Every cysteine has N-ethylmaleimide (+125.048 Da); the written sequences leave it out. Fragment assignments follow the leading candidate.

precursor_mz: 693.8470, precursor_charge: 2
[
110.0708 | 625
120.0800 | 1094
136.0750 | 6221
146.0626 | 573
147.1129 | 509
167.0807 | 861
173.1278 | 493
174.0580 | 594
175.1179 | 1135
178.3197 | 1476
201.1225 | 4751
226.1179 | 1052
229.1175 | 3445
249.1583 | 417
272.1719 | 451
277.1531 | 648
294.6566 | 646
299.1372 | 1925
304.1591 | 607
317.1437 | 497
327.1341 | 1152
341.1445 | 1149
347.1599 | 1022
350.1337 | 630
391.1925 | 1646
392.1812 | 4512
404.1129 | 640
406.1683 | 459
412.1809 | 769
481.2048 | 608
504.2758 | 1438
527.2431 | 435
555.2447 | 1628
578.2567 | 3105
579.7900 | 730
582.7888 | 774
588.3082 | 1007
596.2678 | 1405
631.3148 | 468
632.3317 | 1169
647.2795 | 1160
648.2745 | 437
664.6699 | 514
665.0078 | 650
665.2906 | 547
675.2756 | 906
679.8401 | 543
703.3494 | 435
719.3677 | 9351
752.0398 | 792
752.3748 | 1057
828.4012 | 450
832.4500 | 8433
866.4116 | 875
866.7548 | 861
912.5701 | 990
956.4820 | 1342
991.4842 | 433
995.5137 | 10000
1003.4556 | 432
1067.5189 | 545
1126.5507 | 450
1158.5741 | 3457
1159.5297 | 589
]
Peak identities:
995.5137  y8
719.3677  y6
832.4500  y7
136.0750  imm(Y)
201.1225  a2
392.1812  b3
1158.5741  y9
229.1175  b2
299.1372  internal YY-CO
391.1925  y3
555.2447  b4
504.2758  y4
632.3317  y5
327.1341  internal YY
175.1179  y1
579.7900  y9^2
277.1531  internal LY
304.1591  y2
249.1583  internal LY-CO
Candidate: DLYYLSQLSER
Probability: 99%
Modifications: none; Theoretical neutral mass: 1385.6827 Da; Cleavages seen: 9 of 10; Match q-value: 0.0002; Order not shown by the fragments: D1-L2

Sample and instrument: The study's record names Yarrowia lipolytica and Rhodotorula toruloides. The sample: strain: IFO0880; material: cells; method: label-free data-dependent acquisition, Orbitrap Fusion Lumos. Protease for the digest: trypsin. How were the ions fragmented? By HCD.